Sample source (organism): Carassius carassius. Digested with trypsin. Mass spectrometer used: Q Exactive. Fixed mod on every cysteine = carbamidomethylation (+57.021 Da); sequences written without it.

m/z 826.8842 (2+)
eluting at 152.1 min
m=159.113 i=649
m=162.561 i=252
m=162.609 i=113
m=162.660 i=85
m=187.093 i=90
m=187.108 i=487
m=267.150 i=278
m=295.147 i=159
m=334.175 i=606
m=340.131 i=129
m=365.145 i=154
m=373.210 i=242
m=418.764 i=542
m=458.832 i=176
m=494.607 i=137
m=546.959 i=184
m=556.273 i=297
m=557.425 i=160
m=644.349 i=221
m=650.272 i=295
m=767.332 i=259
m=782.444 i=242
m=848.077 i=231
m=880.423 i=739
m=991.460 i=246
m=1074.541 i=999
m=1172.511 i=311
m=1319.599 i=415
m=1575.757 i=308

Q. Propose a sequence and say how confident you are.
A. SVFFYEILNS[Phospho]PEK
P(correct): 99%
Close rivals: nothing close

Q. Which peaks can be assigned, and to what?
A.
a2+ 159.113
b2+ 187.108
int(FF-CO) 267.150
int(FF) 295.147
b3+ 334.175
y3+ 373.210
y5-H3PO4+ 556.273
y6+ 767.332
y7-H3PO4+ 782.444
y7+ 880.423
y8-H2O+ 991.460
y9-H3PO4+ 1074.541
y9+ 1172.511
y10+ 1319.599

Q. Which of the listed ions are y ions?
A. y3, y6, y7, y9 and y10.